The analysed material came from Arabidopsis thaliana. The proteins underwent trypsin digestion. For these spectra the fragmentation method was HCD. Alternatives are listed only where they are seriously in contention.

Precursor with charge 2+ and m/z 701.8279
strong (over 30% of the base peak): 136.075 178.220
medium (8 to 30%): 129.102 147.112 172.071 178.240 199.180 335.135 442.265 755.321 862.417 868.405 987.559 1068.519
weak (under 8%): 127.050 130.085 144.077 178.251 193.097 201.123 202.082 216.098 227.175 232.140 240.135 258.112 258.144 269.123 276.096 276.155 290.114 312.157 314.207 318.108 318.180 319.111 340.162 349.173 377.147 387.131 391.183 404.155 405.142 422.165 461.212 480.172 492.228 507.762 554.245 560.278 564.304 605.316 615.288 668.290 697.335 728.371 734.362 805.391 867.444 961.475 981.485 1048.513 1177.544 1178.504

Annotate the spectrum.
| m/z | ion |
|---|---|
| 147.112 | y1 +K |
| 276.155 | y2 +E |
| 391.183 | y3 +D |
| 554.245 | y4 +Y |
| 668.290 | y5 +N |
| 755.321 | y6 +S |
| 868.405 | y7 +L |
| 981.485 | y8 +I |
| 1068.519 | y9 +S |
| 172.071 | b2 +NG |
| 335.135 | b3 +Y |
| 422.165 | b4 +S |
| 129.102 | y1-H2O |
| 130.085 | y1-NH3 |
| 258.144 | y2-H2O |
| 318.108 | b3-NH3 |
| 404.155 | b4-H2O |
| 405.142 | b4-NH3 |
| 144.077 | a2 |
| 314.207 | internal-SIL |
| 480.172 | internal-SNYD |
| 136.075 | immonium Y |

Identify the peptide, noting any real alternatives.
NGYSILSNYDEK, probability 0.99
Likely also present: ILESVGAEIDETK/2 at m/z 702.37, with b2 227.175, y4 492.228, y5 605.316, y7 805.391, y8 862.417, y10 1048.513